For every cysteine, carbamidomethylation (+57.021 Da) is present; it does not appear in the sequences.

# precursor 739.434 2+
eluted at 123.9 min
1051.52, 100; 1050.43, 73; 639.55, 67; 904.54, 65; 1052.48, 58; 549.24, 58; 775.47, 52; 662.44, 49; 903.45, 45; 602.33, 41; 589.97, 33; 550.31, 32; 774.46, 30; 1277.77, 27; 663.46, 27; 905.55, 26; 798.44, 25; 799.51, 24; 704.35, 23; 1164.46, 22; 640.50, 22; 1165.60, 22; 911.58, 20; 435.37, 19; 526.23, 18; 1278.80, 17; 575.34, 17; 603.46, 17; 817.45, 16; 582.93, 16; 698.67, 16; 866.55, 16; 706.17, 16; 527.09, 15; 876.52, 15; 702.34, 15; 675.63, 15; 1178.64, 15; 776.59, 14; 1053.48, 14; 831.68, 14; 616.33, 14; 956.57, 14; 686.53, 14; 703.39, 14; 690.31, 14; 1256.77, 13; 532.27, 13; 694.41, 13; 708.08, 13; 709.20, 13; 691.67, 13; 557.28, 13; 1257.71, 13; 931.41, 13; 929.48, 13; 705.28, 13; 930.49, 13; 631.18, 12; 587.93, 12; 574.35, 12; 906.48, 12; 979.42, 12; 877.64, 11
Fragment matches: y4 435.37; y5 549.24; y6 662.44; y7 775.47; y8 904.54; y9 1051.52; y10 2+ 582.93; y11 1277.77; y11 2+ 639.55; b5 574.35; b8 929.48; b11 1256.77; y5-NH3 532.27; b7-H2O 798.44; b8-H2O 911.58; y6 isotope 663.46; y7 isotope 776.59; y8 isotope 905.55; y9 isotope 1052.48; b11 isotope 1257.71; y11 isotope 1278.80
Peptide: TVLIM(ox)ELINNVAK(+4)
Confidence: 0.99
Modifications: oxidation on M5 and a SILAC label on K13; Elemental formula: C65H112[2H]4N16O20S; Intensity explained: 46%; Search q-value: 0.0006; Protein match: ATP synthase F(1) complex subunit beta, mitochondrial (ATP5F1B, P06576); Protein positions: 213-225; Residues whose order the peaks leave open: T1-V2, N10-V11, A12-K13

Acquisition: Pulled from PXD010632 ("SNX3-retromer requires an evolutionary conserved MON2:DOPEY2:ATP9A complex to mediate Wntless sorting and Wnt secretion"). The origin of the sample is Homo sapiens. Sample conditions: strain: RPE-1; material: cell lysate; extract: GFP nanotrap immunoprecipitation; silac channels: GFP (light), GFP-SNX3 (medium), GFP-SNX12 (heavy). Proteins were cut into peptides with trypsin. The mass spectrometer used was LTQ Orbitrap Velos, with CID as the fragmentation method. MS2 resolution: low (0.5 m/z tolerance).